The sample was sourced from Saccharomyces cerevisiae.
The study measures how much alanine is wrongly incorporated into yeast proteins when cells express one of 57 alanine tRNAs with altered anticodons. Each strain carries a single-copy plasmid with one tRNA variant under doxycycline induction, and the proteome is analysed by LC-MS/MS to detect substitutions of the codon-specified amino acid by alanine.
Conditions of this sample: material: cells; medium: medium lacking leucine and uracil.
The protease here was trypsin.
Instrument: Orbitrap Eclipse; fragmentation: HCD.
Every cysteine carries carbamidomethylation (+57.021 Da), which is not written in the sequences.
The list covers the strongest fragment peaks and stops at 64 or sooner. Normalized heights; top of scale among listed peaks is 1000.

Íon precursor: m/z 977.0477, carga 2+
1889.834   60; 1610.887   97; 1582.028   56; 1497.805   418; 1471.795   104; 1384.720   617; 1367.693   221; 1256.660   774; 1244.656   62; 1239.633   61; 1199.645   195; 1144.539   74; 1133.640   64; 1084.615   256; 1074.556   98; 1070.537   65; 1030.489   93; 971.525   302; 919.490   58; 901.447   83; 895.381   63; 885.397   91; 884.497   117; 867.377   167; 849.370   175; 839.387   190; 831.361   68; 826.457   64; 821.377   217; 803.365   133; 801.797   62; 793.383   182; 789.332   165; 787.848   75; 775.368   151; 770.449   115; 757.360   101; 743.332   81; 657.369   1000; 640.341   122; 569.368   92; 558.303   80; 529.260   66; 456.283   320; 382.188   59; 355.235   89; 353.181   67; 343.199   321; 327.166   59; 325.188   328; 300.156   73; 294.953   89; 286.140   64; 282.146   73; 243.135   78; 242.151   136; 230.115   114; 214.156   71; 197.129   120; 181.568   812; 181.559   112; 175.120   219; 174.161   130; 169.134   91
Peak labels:
y_5 657.369
y_11 1256.660
y_12 1384.720
y_13 1497.805
b_3-H2O 325.188
b_3 343.199
b_4 456.283
y_8 971.525
y_9 1084.615
y_12-NH3 1367.693
y_1 175.120
y_10 1199.645
int(QL) 242.151
y_5-NH3 640.341
b_2-H2O 197.129
y_7 884.497
y_6 770.449
int(TQ) 230.115
y_14 1610.887
b_5 569.368
int(QLL) 355.235
int(QL-CO) 214.156
int(GDL) 286.140
y_11-NH3 1239.633
Matches: {"LTQLLQGDLSNIPSK(+42.01)QR": "99%"}
Precursor mass error: +6.0 ppm
Share of listed intensity explained: 57%
Bonds covered: 11 of 16
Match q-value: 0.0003
Precursor neutral mass: 1952.081 Da